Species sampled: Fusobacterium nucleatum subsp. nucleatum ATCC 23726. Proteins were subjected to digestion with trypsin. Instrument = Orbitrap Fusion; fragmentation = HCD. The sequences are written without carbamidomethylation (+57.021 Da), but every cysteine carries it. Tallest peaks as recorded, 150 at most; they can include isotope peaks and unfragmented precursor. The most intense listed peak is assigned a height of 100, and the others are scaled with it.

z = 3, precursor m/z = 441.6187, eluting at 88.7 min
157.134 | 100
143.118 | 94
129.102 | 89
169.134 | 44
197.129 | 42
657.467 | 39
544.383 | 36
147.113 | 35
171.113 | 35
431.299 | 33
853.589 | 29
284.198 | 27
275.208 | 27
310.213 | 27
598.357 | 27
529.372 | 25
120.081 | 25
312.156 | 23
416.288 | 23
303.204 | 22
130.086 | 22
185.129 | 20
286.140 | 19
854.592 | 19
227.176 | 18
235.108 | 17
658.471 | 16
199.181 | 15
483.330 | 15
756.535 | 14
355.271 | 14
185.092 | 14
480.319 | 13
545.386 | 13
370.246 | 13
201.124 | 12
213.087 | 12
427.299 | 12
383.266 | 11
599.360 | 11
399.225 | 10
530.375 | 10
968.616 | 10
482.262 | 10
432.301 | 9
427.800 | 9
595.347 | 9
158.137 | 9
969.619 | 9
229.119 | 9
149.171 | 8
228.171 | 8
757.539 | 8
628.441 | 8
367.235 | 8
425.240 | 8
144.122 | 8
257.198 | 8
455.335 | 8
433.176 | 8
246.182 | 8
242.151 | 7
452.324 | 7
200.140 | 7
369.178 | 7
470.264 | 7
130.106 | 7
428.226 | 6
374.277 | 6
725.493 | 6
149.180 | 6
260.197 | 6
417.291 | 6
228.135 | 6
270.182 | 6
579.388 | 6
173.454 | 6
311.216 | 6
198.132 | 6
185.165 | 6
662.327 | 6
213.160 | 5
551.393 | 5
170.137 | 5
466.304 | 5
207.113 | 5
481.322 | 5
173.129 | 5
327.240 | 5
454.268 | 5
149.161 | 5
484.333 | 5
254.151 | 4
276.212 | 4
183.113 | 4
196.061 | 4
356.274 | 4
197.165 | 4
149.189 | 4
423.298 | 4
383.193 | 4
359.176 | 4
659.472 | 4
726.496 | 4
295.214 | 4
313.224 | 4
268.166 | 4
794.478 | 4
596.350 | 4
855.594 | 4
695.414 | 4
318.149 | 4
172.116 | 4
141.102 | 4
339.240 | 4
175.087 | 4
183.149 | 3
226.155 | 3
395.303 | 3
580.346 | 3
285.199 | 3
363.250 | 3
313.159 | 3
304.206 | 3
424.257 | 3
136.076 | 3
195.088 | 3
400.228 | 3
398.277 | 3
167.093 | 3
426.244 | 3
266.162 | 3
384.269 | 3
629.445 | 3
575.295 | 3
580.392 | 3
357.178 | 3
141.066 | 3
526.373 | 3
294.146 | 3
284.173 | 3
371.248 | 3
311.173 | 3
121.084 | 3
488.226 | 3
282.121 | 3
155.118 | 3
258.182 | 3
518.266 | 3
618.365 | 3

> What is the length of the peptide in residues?
Its length is 13 residues.

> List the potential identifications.
- ALGIDPVILGVKK 99%

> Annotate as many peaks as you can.
y(1)-H2O 129.102 | y(1)-NH3 130.086 | y(1)-H2O 13C 130.106 | y(1) 147.113 | a(2) 157.134 | a(2) 13C 158.137 | b(2) 185.129 | b(3) 242.151 | y(2)-H2O 257.198 | y(2)-NH3 258.182 | LGV internal 270.182 | y(2) 275.208 | y(2) 13C 276.212 | LGI internal 284.198 | LGI internal 13C 285.199 | GID internal 286.140 | PVI internal 310.213 | PVI internal 13C 311.216 | DPV internal 312.156 | DPV internal 13C 313.159 | y(3) 374.277 | GIDP internal 383.193 | VILG internal 383.266 | VILG internal 13C 384.269 | LGVK internal 398.277 | LGID internal 399.225 | LGID internal 13C 400.228 | PVIL internal 423.298 | IDPV internal 425.240 | IDPV internal 13C 426.244 | y(8)^2+ 427.299 | y(8)^2+ 13C 427.800 | y(4) 431.299 | y(4) 13C 432.301 | b(5) 470.264 | PVILG internal 480.319 | PVILG internal 13C 481.322 | y(5) 544.383 | y(5) 13C 545.386 | PVILGV internal 579.388 | PVILGV internal 13C 580.392 | y(6) 657.467 | y(6) 13C 658.471 | y(6) 13C2 659.472 | y(7) 756.535 | y(7) 13C 757.539 | y(8) 853.589 | y(8) 13C 854.592 | y(8) 13C2 855.594 | y(9) 968.616 | y(9) 13C 969.619